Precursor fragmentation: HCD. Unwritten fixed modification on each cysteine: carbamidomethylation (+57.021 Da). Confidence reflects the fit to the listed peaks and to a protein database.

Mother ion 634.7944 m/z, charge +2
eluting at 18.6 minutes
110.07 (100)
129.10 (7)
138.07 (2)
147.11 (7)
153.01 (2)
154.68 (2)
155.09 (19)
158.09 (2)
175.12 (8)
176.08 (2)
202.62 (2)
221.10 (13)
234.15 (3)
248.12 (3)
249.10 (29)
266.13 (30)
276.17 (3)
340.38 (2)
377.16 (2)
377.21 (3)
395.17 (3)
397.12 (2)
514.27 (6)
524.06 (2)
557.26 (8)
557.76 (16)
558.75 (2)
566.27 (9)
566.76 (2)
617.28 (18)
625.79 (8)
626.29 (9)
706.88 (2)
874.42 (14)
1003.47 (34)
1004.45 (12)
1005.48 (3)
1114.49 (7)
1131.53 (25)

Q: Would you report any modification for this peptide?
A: No, none.

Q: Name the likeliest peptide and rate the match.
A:
1. HQESCLHTTR | 99%

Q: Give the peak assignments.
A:
ion	m/z
y1	175.12
y2	276.17
y3	377.21
y4	514.27
y7	874.42
y8	1003.47
y9	1131.53
y9++	566.27
b2	266.13
b3	395.17
y1-NH3	158.09
y9-NH3	1114.49
y9-H2O++	557.26
y9-NH3++	557.76
b2-H2O	248.12
b2-NH3	249.10
b3-H2O	377.16
precursor-H2O++	625.79
precursor-NH3++	626.29
Imm-H	110.07

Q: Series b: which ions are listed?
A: b2 and b3.